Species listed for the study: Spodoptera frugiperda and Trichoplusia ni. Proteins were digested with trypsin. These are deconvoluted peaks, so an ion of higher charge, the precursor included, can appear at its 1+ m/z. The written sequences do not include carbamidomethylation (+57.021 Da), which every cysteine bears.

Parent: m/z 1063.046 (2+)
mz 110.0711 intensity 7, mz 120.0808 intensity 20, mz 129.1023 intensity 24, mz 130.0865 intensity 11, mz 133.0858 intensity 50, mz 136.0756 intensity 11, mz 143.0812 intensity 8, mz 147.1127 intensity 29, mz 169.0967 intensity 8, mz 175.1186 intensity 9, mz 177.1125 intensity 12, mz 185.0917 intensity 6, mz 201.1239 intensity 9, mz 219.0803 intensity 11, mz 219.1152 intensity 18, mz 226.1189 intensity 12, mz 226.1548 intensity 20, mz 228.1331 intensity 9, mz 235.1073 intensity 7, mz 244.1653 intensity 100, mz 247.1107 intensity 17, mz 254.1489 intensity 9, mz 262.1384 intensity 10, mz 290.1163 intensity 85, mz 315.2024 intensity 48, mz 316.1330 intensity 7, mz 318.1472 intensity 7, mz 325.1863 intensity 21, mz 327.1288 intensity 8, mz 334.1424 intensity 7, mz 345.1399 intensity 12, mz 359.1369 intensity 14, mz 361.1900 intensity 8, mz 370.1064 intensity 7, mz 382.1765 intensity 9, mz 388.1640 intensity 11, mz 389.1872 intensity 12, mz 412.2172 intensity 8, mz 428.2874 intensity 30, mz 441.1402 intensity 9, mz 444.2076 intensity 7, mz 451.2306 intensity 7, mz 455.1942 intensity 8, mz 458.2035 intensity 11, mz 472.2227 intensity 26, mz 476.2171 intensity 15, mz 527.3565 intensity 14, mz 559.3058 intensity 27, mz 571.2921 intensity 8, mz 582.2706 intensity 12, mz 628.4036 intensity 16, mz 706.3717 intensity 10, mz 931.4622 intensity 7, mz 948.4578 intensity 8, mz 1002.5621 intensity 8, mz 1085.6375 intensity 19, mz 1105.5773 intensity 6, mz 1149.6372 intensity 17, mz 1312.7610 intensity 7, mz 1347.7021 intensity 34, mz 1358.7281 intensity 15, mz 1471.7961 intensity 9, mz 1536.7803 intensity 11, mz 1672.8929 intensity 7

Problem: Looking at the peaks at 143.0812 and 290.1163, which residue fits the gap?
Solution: They sit 147.0351 apart, and that matches methionine (M) with oxidation (residue mass 147.0354).

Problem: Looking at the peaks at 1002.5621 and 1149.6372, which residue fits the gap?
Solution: The gap is 147.0751, which matches phenylalanine (F), residue mass 147.0684.

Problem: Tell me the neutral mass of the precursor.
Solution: 2124.077 Da. Working: subtract the proton mass 1.00728 from the m/z, then multiply by 2.

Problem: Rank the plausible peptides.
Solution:
* AAM[+15.9949]VSLCNIFM[+15.9949]NLTVLAPK, probability 0.99

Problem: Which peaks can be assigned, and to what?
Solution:
- F immonium, 120.08
- y1-H2O, 129.10
- y1-NH3, 130.09
- b2, 143.08
- y1, 147.11
- AP internal, 169.10
- SL internal, 201.12
- AM[+15.9949] internal, 219.08
- M[+15.9949]V-CO internal, 219.12
- b3-CH4SO, 226.12
- y2-H2O, 226.15
- NI internal, 228.13
- y2, 244.17
- M[+15.9949]V internal, 247.11
- b3, 290.12
- y3, 315.20
- M[+15.9949]VS-H2O internal, 316.13
- AM[+15.9949]V internal, 318.15
- b4-CH4SO, 325.19
- M[+15.9949]VS internal, 334.14
- a4, 361.19
- LCN internal, 388.16
- b4, 389.19
- b5-CH4SO, 412.22
- y4, 428.29
- b5-H2O, 458.20
- b5, 476.22
- y5, 527.36
- b6-H2O, 571.29
- y6, 628.40
- y9, 1002.56
- y10-CH4SO, 1085.64
- y10, 1149.64
- y12-CH4SO, 1312.76
- y13, 1536.78
- y15-CH4SO, 1672.89